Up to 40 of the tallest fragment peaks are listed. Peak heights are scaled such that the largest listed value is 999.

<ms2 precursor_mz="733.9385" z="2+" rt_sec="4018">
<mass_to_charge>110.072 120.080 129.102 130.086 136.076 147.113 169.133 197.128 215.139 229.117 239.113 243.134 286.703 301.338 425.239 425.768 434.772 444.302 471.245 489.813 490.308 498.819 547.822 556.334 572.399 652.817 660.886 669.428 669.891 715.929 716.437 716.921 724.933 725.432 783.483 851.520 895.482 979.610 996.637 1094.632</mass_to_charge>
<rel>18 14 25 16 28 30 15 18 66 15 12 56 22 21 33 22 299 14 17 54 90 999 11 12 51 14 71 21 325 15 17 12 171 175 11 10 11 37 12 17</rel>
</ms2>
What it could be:
* EIIDPVLDRIRK (prob. 0.99)
Molecular formula: C65H115N19O19; Calculated monoisotopic mass: 1465.8617 Da; Error: +0.5 ppm; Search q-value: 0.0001; From protein: Tubulin alpha-4A chain (Tuba4a, P68368); Residues: 113-124; Precursor neutral mass: 1465.862 Da
Assigned peaks:
| m/z | ion |
|---|---|
| 129.102 | y(1)-H2O |
| 130.086 | y(1)-NH3 |
| 147.113 | y(1) |
| 169.133 | int. PV-CO |
| 197.128 | int. PV |
| 215.139 | a(2) |
| 229.117 | int. ID |
| 243.134 | b(2) |
| 425.239 | int. IDPV |
| 471.245 | b(4) |
| 489.813 | y(8)-H2O(2+) |
| 490.308 | y(8)-NH3(2+) |
| 498.819 | y(8)(2+) |
| 547.822 | y(9)-NH3(2+) |
| 556.334 | y(9)(2+) |
| 572.399 | y(4) |
| 660.886 | b(11)(2+) |
| 724.933 | parent-H2O(2+) |
| 725.432 | parent-NH3(2+) |
| 783.483 | y(6)-NH3 |
| 895.482 | b(8) |
| 979.610 | y(8)-NH3 |
| 996.637 | y(8) |
| 1094.632 | y(9)-NH3 |

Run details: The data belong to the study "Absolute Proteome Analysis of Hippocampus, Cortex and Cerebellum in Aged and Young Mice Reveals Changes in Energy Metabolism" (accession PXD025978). Sample species: Mus musculus. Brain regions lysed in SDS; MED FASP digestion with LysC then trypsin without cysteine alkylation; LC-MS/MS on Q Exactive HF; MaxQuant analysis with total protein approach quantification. Recorded for this sample: strain: C57BL/10J; extract: SDS lysate, MED FASP LysC and trypsin digest. The digestion used trypsin. For these measurements the instrument was Q Exactive HF and fragmentation was done by HCD.